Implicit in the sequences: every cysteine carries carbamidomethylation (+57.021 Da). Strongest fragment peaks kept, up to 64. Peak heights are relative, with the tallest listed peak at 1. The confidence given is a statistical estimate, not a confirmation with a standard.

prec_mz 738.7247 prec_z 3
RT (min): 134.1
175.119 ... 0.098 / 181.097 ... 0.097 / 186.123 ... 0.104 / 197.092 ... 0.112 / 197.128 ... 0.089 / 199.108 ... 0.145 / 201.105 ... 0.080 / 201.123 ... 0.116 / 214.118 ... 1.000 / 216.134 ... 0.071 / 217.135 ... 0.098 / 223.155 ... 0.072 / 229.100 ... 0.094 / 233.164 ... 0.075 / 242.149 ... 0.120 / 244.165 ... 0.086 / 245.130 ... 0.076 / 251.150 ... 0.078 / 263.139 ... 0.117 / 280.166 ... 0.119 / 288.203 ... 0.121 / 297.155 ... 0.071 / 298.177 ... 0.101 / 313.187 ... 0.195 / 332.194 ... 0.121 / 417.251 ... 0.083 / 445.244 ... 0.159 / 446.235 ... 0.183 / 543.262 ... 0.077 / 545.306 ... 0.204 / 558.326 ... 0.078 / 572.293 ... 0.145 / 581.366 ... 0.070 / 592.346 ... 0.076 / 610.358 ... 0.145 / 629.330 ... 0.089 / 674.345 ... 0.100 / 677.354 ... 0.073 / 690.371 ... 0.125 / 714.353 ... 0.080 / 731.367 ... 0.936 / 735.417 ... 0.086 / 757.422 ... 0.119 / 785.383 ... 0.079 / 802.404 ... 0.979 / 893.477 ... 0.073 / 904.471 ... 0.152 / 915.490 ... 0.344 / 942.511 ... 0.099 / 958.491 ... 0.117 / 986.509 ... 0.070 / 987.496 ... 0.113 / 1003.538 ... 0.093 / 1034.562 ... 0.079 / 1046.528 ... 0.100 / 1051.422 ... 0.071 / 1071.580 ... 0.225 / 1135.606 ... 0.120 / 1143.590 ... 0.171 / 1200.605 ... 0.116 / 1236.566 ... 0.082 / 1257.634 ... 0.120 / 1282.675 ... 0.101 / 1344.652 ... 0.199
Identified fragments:
214.12 b2
802.40 y8
731.37 y7
915.49 y9
1071.58 b11
545.31 y5
1344.65 y14
313.19 b3
446.24 y4
1143.59 y11
445.24 internal-PTVF
572.29 y11++
610.36 b6
199.11 internal-PT
332.19 y3
242.15 internal-LAG
1257.63 y13
757.42 b7
280.17 internal-VPT-H2O
201.12 internal-TV
1200.61 y12
197.09 b2-NH3
186.12 a2
298.18 internal-VPT
1046.53 y10
674.35 y6
217.14 internal-ML-CO
181.10 internal-PT-H2O
229.10 internal-PM
197.13 internal-VP
201.11 internal-PM-CO
785.38 y8-NH3
558.33 internal-PTVFI
592.35 b6-H2O
245.13 internal-ML
Hits:
  VNVPTVFISGGPMLAGEVNGQK, near certain, 99%
Modifications: none
Chemical formula: C98H160N26O30S
Calculated monoisotopic mass: 2213.1514 Da
Precursor error: +0.4 ppm
Bonds covered: 16 of 21
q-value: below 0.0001
Source protein: Dihydroxy-acid dehydratase (ilvD, O67009)
Protein positions: 135-156

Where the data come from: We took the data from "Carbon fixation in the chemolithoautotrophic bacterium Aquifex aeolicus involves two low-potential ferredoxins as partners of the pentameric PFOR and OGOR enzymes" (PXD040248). The biological source of the sample is Aquifex aeolicus. Conditions of this sample: strain: VF5; material: cells; medium: SME mineral medium with thiosulfate under H2/CO2; time: late exponential phase; extract: total protein extract (5% SDS), S-Trap digestion. Enzyme used for proteolysis: trypsin. MS instrument: Q Exactive | fragmentation: HCD.